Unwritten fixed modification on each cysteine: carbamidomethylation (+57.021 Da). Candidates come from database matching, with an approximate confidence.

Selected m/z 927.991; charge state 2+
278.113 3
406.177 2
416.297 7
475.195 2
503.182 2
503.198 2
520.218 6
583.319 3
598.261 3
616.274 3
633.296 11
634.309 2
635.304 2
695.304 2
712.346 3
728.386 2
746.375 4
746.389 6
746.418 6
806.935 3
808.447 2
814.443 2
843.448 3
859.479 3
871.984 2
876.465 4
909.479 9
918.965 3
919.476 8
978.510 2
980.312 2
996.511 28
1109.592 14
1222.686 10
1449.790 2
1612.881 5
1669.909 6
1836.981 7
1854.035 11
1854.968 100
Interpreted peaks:
mz,ion
416.30,y3 +IRK
746.42,y6 +TND
909.48,y7 +Y
996.51,y8 +S
1109.59,y9 +L
1222.69,y10 +L
1449.79,y12 +NI
1612.88,y13 +Y
806.94,y13 2+
406.18,b3 +NQY
520.22,b4 +N
633.30,b5 +I
746.39,b6 +L
859.48,b7 +L
978.51,y8-H2O
503.18,b4-NH3
616.27,b5-NH3
728.39,b6-H2O
919.48,prec-NH3 2+
1854.97,prec
278.11,internal YN
Match: NQYNILLSYTNDIRK (50%); alternatively NQYNLLLSYTNDIRK (50%)
These differ only by I and L, which have the same mass.
Observed mass: 1853.967 Da

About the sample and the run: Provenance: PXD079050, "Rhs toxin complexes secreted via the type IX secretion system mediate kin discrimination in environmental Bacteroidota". This sample is of Chryseobacterium nematophagum origin. Digestion: trypsin. Instrument = timsTOF HT.